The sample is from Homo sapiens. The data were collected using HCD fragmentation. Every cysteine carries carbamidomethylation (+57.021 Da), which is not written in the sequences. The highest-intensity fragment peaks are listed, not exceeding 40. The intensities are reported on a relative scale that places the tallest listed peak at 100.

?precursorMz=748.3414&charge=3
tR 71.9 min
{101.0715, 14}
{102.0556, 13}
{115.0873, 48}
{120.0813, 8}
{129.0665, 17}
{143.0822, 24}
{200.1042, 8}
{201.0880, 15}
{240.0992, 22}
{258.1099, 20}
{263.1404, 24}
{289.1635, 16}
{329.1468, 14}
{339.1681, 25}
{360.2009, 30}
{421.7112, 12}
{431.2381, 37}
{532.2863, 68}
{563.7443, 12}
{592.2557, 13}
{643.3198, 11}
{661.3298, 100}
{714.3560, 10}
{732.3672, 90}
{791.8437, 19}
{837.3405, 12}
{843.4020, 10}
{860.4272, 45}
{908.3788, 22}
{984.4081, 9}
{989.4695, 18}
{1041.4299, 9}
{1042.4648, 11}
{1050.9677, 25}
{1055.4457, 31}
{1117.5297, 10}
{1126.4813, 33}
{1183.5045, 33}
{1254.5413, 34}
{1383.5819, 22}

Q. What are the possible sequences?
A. [+43.0058]-VSCFYHAFAGAEQAETAANR
Estimated confidence: very strong, 99%
Next best: none

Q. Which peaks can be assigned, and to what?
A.
mz,ion
289.1635,y_2
360.2009,y_3
431.2381,y_4
532.2863,y_5
661.3298,y_6
732.3672,y_7
860.4272,y_8
989.4695,y_9
1117.5297,y_11
1050.9677,y_19²⁺
143.0822,b_1
837.3405,b_6
908.3788,b_7
1055.4457,b_8
1126.4813,b_9
563.7443,b_9²⁺
1183.5045,b_10
592.2557,b_10²⁺
1254.5413,b_11
1383.5819,b_12
791.8437,b_14²⁺
643.3198,y_6-H2O
714.3560,y_7-H2O
843.4020,y_8-NH3
421.7112,y_8-H2O²⁺
1042.4648,y_19-NH3²⁺
115.0873,a_1
129.0665,int. AG
200.1042,int. QA
201.0880,int. AE
240.0992,int. EQ-H2O
258.1099,int. EQ
329.1468,int. AEQ
101.0715,imm Q
102.0556,imm E
120.0813,imm F

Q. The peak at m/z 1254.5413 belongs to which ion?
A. At m/z 1254.5413 the ion is b_11, which denotes the first 11 residues (VSCFYHAFAGA), charge 1+.

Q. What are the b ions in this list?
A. b1, b6, b7, b8, b9, b10, b11, b12 and b14.

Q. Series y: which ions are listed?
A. y2, y3, y4, y5, y6, y7, y8, y9, y11 and y19.